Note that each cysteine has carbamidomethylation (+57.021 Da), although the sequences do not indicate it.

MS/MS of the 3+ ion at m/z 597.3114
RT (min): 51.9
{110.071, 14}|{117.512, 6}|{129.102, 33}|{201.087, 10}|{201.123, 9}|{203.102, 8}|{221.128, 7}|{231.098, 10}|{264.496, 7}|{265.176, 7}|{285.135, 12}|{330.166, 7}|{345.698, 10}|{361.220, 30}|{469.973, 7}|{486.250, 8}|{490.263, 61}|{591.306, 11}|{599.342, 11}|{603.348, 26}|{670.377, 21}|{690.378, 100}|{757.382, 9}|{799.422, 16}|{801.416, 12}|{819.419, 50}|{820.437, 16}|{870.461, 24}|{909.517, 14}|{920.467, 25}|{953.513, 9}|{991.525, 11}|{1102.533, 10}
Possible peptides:
1. LKEDLAEATESLESVR - almost certain, 99%
Modifications: none; Chemical formula: C75H128N20O30; Precursor mass error: +1.0 ppm; Explained intensity: 75%; Organism: Mus musculus
Peaks accounted for: {"201.09": "int AE", "201.12": "int SL", "203.10": "int TE-CO", "231.10": "int TE", "330.17": "int ESL", "345.70": "y6^2", "361.22": "y3", "486.25": "b4", "490.26": "y4", "591.31": "p-H2O^3", "599.34": "b5", "603.35": "y5", "670.38": "b6", "690.38": "y6", "799.42": "b7", "801.42": "y7-H2O", "819.42": "y7", "870.46": "b8", "920.47": "y8", "1102.53": "y10-H2O"}

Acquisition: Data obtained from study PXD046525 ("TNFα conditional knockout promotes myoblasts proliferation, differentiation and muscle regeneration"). Organism: Mus musculus. Sample details: material: primary myoblasts; genotype: floxed control (Tnf flox); time: 2 days differentiation; extract: nuclear protein fraction. Peptides were produced with trypsin as the protease. Instrument: Orbitrap Exploris 480 (fragmentation by HCD).